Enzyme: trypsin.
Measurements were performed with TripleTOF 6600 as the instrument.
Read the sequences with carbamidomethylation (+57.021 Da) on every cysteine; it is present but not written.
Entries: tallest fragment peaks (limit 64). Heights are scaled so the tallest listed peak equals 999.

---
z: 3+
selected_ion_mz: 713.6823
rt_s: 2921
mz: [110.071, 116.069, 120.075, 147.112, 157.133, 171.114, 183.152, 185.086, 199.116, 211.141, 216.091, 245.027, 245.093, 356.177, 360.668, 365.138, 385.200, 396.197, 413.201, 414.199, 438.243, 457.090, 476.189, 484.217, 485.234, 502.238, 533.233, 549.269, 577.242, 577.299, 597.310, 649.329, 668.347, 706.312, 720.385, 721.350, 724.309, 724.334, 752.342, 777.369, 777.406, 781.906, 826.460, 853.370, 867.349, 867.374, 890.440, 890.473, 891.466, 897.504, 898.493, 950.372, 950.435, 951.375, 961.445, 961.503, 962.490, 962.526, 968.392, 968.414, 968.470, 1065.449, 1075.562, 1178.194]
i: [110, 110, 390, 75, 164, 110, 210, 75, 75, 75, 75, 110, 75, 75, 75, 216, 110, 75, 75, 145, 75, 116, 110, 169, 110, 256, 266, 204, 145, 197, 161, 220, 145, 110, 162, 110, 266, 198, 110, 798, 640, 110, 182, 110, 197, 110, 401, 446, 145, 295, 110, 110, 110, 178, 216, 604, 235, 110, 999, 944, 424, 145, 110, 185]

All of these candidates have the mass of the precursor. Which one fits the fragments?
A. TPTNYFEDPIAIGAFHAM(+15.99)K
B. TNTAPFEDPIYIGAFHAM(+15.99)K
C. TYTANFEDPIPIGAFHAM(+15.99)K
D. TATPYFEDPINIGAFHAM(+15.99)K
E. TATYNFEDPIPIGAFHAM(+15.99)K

Pick A, TPTNYFEDPIAIGAFHAM(+15.99)K. Matched fragment ions of the b and y series: 14 for A, 9 for B, 7 for C, 6 for D and 7 for E.

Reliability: confident
Peaks accounted for:
y1 147.112
y4 502.238
y5 649.329
y6++ 360.668
y7 777.369
y8 890.440
y9 961.503
y14++ 781.906
b4 414.199
b5 577.242
b6 724.334
b7 853.370
b8 968.392
b9 1065.449
y4-CH4SO 438.243
y4-NH3 485.234
y8-CH4SO 826.460
b4-H2O 396.197
b6-H2O 706.312
b8-H2O 950.372
b8-NH3 951.375
a2 171.114
a5 549.269
immonium H 110.071